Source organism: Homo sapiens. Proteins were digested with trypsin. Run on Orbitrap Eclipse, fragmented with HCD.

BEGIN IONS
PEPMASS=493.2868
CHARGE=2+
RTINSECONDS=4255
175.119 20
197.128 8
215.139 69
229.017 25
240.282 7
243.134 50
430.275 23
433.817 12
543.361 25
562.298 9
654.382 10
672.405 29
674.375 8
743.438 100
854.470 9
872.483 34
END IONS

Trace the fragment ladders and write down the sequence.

The uncharged mass of the precursor at m/z 493.2868 (2+) is 984.559 Da.

From a start of water plus a proton (19.018), the y ions read from the C-terminal end:
y1 175.119: +156.101 = R
y? 430.275: +255.156 = a gap, perhaps R + V
y? 543.361: +113.086 = L/I
y? 672.405: +129.044 = E
y? 743.438: +71.033 = A
y? 872.483: +129.045 = E
The gap from the last y ion to the whole peptide (MH+) is 113.08, which corresponds to L/I

Partial sequence: LEAEL[255.156]R. I and L are not distinguished.

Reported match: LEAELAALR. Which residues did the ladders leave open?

Gap 255.156 -> AAL (255.158)
Peptide mass: 984.560 Da (calculated).

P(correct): 99%
Peak identities: 175.119 y1, 430.275 y4, 543.361 y5, 672.405 y6, 743.438 y7, 872.483 y8, 243.134 b2, 654.382 y6-H2O, 854.470 y8-H2O, 215.139 a2